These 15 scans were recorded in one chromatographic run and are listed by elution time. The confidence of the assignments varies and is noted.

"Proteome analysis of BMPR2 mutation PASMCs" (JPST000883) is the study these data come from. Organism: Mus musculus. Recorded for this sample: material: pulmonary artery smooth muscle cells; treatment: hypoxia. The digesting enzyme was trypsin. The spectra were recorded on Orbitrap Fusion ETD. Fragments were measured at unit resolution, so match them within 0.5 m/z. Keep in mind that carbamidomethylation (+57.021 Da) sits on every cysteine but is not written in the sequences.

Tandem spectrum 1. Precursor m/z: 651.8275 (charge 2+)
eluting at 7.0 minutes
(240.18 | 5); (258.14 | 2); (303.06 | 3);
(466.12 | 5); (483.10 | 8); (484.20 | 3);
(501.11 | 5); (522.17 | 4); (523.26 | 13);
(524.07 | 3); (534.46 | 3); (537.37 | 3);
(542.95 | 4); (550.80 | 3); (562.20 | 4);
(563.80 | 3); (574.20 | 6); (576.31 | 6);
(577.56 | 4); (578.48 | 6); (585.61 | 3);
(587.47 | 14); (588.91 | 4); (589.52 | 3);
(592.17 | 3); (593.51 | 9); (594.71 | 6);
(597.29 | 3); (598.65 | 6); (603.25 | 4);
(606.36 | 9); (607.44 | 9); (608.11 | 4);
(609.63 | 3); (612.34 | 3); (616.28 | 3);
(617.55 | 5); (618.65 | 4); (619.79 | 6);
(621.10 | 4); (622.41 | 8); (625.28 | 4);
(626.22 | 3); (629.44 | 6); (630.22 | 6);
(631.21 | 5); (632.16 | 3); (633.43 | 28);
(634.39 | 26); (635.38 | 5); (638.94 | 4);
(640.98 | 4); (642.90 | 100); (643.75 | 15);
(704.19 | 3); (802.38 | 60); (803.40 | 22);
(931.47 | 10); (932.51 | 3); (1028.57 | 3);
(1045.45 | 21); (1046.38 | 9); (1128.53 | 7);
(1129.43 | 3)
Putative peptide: EKNEPEMAAKR
How sure: near certain
Next best: none in contention
Modified residues: none
Precursor error: +0.5 ppm
Intensity explained: 52%
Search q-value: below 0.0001
From protein: Alpha-2-macroglobulin receptor-associated protein (Lrpap1, P55302)
Annotated peaks: 303.06 [y(2)+]; 576.31 [y(5)+]; 802.38 [y(7)+]; 931.47 [y(8)+]; 1045.45 [y(9)+]; 523.26 [y(9)++]; 587.47 [y(10)++]; 258.14 [b(2)+]; 1128.53 [b(10)+]; 1028.57 [y(9)-NH3+]; 240.18 [b(2)-H2O+]; 483.10 [b(4)-H2O+]; 642.90 [p-H2O++]; 803.40 [y(7)+ isotope]; 932.51 [y(8)+ isotope]; 1046.38 [y(9)+ isotope]; 1129.43 [b(10)+ isotope]

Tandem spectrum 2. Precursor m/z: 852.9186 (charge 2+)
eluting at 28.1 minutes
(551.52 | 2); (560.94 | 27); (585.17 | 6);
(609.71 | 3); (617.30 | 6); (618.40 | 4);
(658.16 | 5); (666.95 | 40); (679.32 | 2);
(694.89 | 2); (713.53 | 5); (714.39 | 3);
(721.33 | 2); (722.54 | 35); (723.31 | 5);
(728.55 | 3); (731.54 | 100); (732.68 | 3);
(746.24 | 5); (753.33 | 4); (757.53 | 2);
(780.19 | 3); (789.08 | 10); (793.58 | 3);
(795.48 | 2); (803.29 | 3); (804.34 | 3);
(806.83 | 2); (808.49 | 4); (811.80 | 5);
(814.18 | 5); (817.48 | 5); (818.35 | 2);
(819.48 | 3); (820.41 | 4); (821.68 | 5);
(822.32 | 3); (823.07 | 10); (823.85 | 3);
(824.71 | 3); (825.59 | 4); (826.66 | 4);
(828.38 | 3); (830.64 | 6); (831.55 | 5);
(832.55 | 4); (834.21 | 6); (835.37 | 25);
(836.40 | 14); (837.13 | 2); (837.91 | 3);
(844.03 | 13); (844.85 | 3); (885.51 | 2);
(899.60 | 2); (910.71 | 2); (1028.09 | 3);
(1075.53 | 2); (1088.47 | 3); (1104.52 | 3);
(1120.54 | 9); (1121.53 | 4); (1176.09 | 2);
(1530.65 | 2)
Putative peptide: KDEPDAFRELGTGNR
How sure: near certain
Next best: none in contention
Modified residues: none
Precursor error: -0.0 ppm
Intensity explained: 56%
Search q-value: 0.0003
From protein: Prolyl 4-hydroxylase subunit alpha-1 (P4ha1, Q60715)
Annotated peaks: 617.30 [y(6)+]; 746.24 [y(7)+]; 1120.54 [y(10)+]; 560.94 [y(10)++]; 666.95 [y(12)++]; 731.54 [y(13)++]; 789.08 [y(14)++]; 585.17 [b(5)+]; 803.29 [b(7)+]; 1088.47 [b(9)+]; 1530.65 [b(14)+]; 722.54 [y(13)-H2O++]; 844.03 [p-H2O++]; 1121.53 [y(10)+ isotope]

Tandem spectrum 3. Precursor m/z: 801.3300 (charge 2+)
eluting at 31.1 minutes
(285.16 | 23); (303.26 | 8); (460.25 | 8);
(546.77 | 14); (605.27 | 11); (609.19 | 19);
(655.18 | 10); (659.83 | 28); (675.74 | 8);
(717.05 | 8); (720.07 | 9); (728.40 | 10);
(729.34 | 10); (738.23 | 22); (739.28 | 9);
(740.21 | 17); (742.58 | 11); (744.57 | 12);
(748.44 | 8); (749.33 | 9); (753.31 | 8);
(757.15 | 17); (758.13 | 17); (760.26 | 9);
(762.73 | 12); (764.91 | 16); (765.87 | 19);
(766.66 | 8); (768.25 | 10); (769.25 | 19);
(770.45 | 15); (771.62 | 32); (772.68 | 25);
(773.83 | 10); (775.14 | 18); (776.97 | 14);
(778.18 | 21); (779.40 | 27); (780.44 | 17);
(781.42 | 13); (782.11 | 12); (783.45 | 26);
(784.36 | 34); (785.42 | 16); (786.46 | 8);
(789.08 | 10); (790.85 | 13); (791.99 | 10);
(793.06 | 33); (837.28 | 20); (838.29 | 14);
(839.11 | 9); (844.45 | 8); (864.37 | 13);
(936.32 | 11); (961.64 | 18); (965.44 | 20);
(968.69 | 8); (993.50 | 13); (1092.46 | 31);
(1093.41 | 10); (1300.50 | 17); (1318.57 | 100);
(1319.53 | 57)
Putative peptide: NYQEMVVEGCGCR
How sure: very likely
Next best: none in contention
Modified residues: only the fixed ones
Precursor error: +1.4 ppm
Intensity explained: 12%
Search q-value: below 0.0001
From protein: Bone morphogenetic protein 4 (Bmp4, P21275)
Annotated peaks: 609.19 [y(5)+]; 738.23 [y(6)+]; 837.28 [y(7)+]; 936.32 [y(8)+]; 744.57 [y(12)++]; 864.37 [b(7)+]; 993.50 [b(8)+]; 739.28 [y(6)+ isotope]; 838.29 [y(7)+ isotope]

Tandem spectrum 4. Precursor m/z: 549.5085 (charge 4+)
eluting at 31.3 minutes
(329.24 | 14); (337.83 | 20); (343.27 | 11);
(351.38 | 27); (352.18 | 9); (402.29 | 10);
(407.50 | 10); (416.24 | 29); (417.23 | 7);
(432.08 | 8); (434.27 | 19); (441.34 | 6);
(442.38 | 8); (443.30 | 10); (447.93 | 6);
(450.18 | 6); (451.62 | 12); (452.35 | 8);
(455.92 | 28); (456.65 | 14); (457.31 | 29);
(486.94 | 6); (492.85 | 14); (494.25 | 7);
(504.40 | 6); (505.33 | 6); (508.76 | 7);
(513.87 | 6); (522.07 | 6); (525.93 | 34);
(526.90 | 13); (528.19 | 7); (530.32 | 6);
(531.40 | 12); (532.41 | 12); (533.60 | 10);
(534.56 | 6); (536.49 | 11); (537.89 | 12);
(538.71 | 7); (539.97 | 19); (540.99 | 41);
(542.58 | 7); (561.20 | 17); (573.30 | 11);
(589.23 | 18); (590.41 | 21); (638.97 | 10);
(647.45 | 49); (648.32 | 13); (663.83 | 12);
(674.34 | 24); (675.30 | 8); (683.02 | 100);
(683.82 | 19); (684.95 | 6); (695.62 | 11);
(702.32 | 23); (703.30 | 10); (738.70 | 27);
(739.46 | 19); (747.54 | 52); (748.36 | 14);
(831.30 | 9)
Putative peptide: SHYSNIEANESEEVRQFR
How sure: near certain
Next best: none in contention
Modified residues: none
Precursor error: +0.4 ppm
Intensity explained: 36%
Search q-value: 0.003
From protein: Calpain small subunit 1 (Capns1, O88456)
Annotated peaks: 450.18 [y(3)+]; 525.93 [y(8)++]; 590.41 [y(9)++]; 647.45 [y(10)++]; 683.02 [y(11)++]; 747.54 [y(12)++]; 589.23 [b(5)+]; 702.32 [b(6)+]; 831.30 [b(7)+]; 416.24 [b(7)++]; 508.76 [b(9)++]; 573.30 [b(10)++]; 703.30 [b(6)+ isotope]

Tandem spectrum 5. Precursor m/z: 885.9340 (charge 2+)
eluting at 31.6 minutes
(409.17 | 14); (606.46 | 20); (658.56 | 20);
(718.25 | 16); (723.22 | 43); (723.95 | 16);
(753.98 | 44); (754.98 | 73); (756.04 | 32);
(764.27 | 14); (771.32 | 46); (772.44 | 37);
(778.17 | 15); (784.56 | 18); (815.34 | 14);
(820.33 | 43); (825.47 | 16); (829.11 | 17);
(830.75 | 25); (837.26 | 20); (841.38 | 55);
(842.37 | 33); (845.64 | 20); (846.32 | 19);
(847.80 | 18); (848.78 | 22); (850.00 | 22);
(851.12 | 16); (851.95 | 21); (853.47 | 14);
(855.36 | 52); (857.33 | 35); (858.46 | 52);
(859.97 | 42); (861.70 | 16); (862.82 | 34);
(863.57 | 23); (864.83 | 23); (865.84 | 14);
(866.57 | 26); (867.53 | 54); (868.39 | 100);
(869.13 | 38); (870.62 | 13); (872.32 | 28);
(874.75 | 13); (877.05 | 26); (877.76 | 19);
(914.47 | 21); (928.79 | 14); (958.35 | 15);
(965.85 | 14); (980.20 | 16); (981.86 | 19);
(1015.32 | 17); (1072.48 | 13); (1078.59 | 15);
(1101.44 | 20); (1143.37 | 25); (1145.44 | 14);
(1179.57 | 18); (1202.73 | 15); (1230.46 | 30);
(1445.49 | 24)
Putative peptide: NLGQKENGNYIMYAR
How sure: near certain
Next best: none in contention
Modified residues: none
Precursor error: +0.9 ppm
Intensity explained: 13%
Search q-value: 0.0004
From protein: Disintegrin and metalloproteinase domain-containing protein 10 (Adam10, O35598)
Annotated peaks: 409.17 [y(3)+]; 1101.44 [y(9)+]; 1230.46 [y(10)+]; 829.11 [y(14)++]; 784.56 [b(7)+]; 841.38 [b(8)+]; 877.05 [p-H2O++]; 842.37 [b(8)+ isotope]

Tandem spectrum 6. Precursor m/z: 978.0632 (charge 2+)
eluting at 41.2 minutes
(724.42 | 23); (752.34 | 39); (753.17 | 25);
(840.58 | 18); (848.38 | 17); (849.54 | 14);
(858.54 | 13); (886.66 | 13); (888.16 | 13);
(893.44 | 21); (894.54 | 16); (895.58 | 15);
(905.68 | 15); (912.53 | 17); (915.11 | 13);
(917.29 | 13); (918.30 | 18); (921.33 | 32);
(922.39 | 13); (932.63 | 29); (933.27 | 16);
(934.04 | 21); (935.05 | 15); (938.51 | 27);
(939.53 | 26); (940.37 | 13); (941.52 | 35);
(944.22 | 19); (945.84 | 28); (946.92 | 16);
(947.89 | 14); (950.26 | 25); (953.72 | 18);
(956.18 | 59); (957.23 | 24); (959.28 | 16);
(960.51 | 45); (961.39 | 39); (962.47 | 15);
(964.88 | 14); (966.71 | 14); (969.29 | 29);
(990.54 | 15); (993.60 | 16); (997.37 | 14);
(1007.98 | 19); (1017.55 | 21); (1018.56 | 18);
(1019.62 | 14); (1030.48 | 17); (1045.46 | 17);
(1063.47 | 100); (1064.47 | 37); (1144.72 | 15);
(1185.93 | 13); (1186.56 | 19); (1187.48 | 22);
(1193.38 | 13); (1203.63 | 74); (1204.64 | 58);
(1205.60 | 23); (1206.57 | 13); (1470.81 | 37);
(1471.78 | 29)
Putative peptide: LQSRPAVPPAPGPGQLTLR
How sure: very likely
Next best: none in contention
Modified residues: none
Precursor error: +0.3 ppm
Intensity explained: 24%
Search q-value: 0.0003
From protein: Synaptic vesicle membrane protein VAT-1 homolog (Vat1, Q62465)
Annotated peaks: 938.51 [y(9)+]; 1203.63 [y(12)+]; 1470.81 [y(15)+]; 921.33 [y(18)++]; 752.34 [b(7)+]; 1017.55 [b(10)+]; 724.42 [a(7)+]; 969.29 [p-H2O++]; 1204.64 [y(12)+ isotope]; 1471.78 [y(15)+ isotope]

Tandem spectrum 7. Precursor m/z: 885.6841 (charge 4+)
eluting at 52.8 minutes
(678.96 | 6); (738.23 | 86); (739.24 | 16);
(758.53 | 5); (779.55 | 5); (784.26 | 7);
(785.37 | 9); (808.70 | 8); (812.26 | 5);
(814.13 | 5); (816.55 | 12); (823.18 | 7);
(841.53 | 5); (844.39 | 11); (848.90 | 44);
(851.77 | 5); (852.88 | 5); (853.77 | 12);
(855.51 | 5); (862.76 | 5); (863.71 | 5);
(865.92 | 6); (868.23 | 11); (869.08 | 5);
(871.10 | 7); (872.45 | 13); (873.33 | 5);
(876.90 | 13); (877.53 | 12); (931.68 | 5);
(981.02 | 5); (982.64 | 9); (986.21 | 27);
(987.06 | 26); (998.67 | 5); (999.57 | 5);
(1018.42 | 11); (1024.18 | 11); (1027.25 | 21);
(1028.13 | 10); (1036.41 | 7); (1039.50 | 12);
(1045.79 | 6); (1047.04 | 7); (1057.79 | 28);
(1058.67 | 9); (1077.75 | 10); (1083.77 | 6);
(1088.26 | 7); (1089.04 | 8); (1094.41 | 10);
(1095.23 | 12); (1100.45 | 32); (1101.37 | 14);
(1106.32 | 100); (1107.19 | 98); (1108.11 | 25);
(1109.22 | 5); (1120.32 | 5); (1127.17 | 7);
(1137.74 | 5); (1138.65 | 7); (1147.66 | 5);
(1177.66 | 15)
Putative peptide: QLQTLFQEEKELGTLHTEETQEGSQKHEEL
How sure: very likely
Next best: none in contention
Modified residues: none
Precursor error: +0.3 ppm
Intensity explained: 10%
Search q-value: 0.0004
From protein: UDP-glucose:glycoprotein glucosyltransferase 1 (Uggt1, Q6P5E4)
Annotated peaks: 1027.25 [y(18)++]; 1057.79 [y(27)+++]; 1039.50 [y(9)-NH3+]; 1100.45 [y(28)+++ or b(9)-NH3+]

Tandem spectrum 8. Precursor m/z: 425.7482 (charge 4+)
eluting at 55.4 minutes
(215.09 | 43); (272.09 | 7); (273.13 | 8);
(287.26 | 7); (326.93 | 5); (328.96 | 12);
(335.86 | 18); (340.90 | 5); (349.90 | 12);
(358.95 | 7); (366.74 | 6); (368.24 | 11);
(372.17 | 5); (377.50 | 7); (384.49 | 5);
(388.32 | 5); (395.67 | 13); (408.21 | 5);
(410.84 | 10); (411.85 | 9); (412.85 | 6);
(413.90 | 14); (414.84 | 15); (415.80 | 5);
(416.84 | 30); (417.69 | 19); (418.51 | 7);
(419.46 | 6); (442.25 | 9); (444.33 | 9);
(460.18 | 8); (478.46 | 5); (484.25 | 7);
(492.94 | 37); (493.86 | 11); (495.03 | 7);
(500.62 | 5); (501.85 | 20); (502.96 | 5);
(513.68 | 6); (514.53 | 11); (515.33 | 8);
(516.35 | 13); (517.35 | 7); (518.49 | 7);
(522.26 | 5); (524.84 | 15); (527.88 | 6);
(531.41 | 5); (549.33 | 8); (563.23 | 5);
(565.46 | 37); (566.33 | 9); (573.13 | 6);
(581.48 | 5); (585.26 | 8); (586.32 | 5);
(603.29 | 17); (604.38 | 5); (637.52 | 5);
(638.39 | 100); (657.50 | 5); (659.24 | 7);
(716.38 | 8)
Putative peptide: IRIDSLSAQLSQLQK
How sure: near certain
Next best: none in contention
Modified residues: none
Precursor error: +0.5 ppm
Intensity explained: 19%
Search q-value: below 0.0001
From protein: Prelamin-A/C (Lmna, P48678)
Annotated peaks: 388.32 [y(3)+]; 516.35 [y(4)+]; 603.29 [y(5)+]; 716.38 [y(6)+]; 501.85 [y(9)++]; 349.90 [b(6)++]; 492.94 [b(9)++]; 413.90 [y(7)-H2O++]; 549.33 [b(10)++ or y(10)-H2O++]; 604.38 [y(5)+ isotope]

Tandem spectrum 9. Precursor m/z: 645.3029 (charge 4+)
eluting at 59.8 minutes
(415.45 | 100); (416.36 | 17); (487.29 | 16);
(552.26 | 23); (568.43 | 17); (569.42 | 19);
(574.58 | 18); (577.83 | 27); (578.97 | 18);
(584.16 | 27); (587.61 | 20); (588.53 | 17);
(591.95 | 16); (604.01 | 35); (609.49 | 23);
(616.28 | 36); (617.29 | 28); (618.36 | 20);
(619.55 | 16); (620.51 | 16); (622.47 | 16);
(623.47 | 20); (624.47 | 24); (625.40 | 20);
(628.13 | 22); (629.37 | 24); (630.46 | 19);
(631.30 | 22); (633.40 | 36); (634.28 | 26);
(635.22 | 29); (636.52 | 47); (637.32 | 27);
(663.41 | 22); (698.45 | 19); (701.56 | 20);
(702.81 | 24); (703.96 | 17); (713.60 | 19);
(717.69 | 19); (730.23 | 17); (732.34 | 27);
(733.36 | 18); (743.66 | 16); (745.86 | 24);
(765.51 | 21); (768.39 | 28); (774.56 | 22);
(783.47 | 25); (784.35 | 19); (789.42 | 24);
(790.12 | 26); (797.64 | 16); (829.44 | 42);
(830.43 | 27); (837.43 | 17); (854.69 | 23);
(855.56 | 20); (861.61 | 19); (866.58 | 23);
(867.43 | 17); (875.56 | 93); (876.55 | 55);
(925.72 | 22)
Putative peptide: GIFCHYLEDAAQCPSPPSYIPR
How sure: very likely
Next best: none in contention
Modified residues: only the fixed ones
Precursor error: +1.7 ppm
Intensity explained: 23%
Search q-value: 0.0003
From protein: UDP-glucuronosyltransferase 1A7 (Ugt1a7, Q6ZQM8)
Annotated peaks: 635.22 [y(5)+]; 732.34 [y(6)+]; 829.44 [y(7)+]; 415.45 [y(7)++]; 604.01 [b(10)++]; 783.47 [b(13)++]; 875.56 [b(15)++]; 830.43 [y(7)+ isotope]

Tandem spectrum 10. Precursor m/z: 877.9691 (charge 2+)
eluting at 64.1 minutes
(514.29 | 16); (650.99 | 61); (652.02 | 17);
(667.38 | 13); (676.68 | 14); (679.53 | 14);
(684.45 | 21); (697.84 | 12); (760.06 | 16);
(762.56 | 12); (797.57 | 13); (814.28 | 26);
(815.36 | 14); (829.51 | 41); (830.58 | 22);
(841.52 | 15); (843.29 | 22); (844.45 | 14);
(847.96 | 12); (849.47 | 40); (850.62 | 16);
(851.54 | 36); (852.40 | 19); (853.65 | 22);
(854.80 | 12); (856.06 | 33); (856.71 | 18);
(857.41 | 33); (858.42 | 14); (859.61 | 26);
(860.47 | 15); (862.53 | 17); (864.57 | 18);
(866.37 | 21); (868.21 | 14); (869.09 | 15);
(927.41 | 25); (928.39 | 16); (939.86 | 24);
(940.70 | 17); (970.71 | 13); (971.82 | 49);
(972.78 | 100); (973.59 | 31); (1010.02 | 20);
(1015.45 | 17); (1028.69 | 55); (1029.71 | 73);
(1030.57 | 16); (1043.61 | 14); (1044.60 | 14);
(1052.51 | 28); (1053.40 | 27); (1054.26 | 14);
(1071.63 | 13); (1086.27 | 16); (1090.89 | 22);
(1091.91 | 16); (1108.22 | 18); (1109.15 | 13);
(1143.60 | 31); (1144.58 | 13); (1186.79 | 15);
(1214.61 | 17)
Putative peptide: AALGDLAGDSSLGLEPLR
How sure: very likely
Next best: none in contention
Modified residues: none
Precursor error: +1.5 ppm
Intensity explained: 14%
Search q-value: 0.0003
From protein: E3 ubiquitin-protein ligase RNF130 (Rnf130, Q8VEM1)
Annotated peaks: 514.29 [y(4)+]; 684.45 [y(6)+]; 797.57 [y(7)+]; 971.82 [y(9)+]; 1143.60 [y(11)+]; 1214.61 [y(12)+]; 1071.63 [b(12)+]; 667.38 [y(6)-NH3+]; 869.09 [p-H2O++]; 1144.58 [y(11)+ isotope]

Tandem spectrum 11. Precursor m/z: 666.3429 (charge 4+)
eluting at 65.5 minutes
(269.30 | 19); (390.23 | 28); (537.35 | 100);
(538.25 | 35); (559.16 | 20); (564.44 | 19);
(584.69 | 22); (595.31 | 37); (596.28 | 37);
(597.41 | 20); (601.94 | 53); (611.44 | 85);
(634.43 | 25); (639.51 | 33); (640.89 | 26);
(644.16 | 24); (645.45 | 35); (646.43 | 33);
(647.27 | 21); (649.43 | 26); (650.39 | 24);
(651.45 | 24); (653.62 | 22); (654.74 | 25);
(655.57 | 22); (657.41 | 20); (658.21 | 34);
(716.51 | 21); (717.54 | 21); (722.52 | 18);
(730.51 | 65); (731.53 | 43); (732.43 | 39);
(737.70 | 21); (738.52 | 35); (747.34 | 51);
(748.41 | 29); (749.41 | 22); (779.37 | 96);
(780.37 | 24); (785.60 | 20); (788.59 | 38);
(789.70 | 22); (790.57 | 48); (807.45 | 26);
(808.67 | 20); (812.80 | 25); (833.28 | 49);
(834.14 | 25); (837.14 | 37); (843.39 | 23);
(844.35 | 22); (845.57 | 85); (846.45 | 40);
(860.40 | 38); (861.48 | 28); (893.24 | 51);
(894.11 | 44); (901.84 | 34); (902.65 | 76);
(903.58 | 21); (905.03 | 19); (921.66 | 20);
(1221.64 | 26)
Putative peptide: YINENLIINTDELGRDCLINAAK
How sure: very likely
Next best: none in contention
Modified residues: only the fixed ones
Precursor error: -0.3 ppm
Intensity explained: 23%
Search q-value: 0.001
From protein: T-complex protein 1 subunit alpha (Tcp1, P11983)
Annotated peaks: 737.70 [y(13)++]; 788.59 [y(14)++]; 845.57 [y(15)++]; 901.84 [y(16)++]; 601.94 [y(16)+++]; 639.51 [y(17)+++]; 634.43 [b(5)+]; 747.34 [b(6)+]; 860.40 [b(7)+]; 611.44 [y(6)-H2O+]; 843.39 [b(7)-NH3+]; 748.41 [b(6)+ isotope]

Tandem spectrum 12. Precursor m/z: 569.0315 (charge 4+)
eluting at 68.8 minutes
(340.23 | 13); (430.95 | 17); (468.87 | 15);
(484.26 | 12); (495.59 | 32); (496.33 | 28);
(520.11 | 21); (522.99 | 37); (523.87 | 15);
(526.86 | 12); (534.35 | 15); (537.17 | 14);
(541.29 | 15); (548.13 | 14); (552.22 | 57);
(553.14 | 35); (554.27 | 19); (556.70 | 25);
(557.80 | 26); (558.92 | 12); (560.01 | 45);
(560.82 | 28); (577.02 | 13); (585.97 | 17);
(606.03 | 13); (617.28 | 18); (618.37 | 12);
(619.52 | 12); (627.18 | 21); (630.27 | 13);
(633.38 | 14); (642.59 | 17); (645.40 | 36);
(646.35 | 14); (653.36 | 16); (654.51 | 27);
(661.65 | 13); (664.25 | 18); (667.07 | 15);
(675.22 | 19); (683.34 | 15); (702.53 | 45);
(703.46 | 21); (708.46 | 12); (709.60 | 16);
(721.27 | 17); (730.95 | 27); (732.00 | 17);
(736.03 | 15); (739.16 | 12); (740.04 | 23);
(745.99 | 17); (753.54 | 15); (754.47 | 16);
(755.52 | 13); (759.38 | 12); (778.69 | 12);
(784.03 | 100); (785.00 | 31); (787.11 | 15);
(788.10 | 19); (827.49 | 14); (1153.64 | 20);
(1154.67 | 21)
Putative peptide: SKENTFYNWLEGLCVEKR
How sure: very likely
Next best: none in contention
Modified residues: only the fixed ones
Precursor error: +1.0 ppm
Intensity explained: 23%
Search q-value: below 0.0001
From protein: ERO1-like protein alpha (Ero1a, Q8R180)
Annotated peaks: 552.22 [y(9)++]; 645.40 [y(10)++]; 702.53 [y(11)++]; 784.03 [y(12)++]; 522.99 [y(12)+++]; 585.97 [b(9)++]; 642.59 [b(10)++]

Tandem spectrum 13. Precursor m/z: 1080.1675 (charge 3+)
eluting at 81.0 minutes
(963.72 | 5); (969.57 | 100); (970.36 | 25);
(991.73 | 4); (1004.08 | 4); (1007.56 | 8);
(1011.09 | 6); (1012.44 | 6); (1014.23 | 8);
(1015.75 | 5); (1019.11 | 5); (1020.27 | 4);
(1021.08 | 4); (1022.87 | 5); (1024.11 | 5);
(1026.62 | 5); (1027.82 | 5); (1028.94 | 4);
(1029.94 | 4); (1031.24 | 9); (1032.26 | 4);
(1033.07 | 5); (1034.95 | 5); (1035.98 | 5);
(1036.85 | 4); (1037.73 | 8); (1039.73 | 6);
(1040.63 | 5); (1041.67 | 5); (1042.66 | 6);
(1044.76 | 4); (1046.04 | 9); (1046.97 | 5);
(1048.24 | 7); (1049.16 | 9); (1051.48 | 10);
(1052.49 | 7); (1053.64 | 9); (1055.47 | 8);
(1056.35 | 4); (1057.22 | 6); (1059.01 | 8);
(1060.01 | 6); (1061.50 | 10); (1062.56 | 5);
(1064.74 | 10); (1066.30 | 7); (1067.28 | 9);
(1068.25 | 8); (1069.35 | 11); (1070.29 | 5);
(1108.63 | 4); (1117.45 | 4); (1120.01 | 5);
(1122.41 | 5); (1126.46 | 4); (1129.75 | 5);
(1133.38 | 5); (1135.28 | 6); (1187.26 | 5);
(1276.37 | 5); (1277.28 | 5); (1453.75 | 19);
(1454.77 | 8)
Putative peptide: YGIPGSICDDYMVTLFCPVCSVCQLKR
How sure: toss-up
Next best: none in contention
Annotated peaks: 969.57 [y(24)+++]

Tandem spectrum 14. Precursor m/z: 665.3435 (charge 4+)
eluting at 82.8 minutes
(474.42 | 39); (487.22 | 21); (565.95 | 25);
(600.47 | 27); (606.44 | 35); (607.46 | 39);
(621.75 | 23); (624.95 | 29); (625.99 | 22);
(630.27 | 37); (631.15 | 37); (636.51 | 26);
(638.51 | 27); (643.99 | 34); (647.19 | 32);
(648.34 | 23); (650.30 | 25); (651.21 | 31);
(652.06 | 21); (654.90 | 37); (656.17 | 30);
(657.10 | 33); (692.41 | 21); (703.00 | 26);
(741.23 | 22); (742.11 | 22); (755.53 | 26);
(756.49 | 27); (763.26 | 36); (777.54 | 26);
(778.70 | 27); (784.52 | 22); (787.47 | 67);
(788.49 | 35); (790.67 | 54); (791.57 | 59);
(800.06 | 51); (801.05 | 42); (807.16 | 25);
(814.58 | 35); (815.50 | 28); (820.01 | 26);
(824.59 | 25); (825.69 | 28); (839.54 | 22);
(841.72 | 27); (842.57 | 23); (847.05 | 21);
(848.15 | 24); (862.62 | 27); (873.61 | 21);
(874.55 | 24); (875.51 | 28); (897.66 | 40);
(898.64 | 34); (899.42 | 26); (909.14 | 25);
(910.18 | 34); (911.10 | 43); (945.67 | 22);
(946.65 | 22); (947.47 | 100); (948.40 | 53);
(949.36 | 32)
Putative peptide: AFAFVTFADDKVAQSLCGEDLIIK
How sure: near certain
Next best: none in contention
Modified residues: only the fixed ones
Precursor error: +1.4 ppm
Intensity explained: 21%
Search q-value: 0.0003
From protein: TAR DNA-binding protein 43 (Tardbp, Q921F2)
Annotated peaks: 787.47 [y(7)+]; 947.47 [y(8)+]; 607.46 [b(11)++]; 657.10 [b(12)++]; 692.41 [b(13)++]; 800.06 [b(15)++]; 756.49 [b(14)++ or a(7)+]; 788.49 [y(7)+ isotope]; 948.40 [y(8)+ isotope]

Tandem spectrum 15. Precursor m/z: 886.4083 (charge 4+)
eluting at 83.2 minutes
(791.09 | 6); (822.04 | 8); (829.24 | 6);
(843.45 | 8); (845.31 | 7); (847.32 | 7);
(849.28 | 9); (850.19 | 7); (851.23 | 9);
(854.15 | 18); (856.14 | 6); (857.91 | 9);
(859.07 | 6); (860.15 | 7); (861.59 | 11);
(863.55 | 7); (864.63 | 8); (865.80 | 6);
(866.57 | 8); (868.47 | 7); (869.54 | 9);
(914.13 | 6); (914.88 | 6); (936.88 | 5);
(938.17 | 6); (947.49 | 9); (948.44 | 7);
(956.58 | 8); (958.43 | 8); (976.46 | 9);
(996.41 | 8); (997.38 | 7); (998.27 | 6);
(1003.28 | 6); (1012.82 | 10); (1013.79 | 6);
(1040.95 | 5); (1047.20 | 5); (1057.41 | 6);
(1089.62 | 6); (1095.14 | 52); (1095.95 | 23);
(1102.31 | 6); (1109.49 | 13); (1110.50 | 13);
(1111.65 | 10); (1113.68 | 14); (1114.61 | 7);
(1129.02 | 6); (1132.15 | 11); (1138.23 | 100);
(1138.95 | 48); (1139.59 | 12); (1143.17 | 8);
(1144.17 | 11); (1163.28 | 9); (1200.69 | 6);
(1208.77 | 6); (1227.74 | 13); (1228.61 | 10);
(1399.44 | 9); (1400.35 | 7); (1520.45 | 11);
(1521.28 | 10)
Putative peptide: EPWDGKDGELPVEDDIDLSDVELDDLEKDEL
How sure: very likely
Next best: none in contention
Modified residues: none
Precursor error: +1.3 ppm
Intensity explained: 47%
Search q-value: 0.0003
From protein: Protein disulfide-isomerase A6 (Pdia6, Q922R8)
Annotated peaks: 861.59 [y(7)+]; 976.46 [y(8)+]; 1089.62 [y(9)+]; 1208.77 [y(21)++]; 1138.95 [y(30)+++]; 1012.82 [b(18)++]; 1113.68 [b(20)++]; 1163.28 [b(21)++]; 1227.74 [b(22)++]; 1399.44 [b(25)++]; 1520.45 [b(27)++]; 1095.14 [b(29)+++]; 1138.23 [b(30)+++]; 843.45 [y(7)-H2O+]; 958.43 [y(8)-H2O+]; 996.41 [b(9)-H2O+]; 1109.49 [b(10)-H2O+]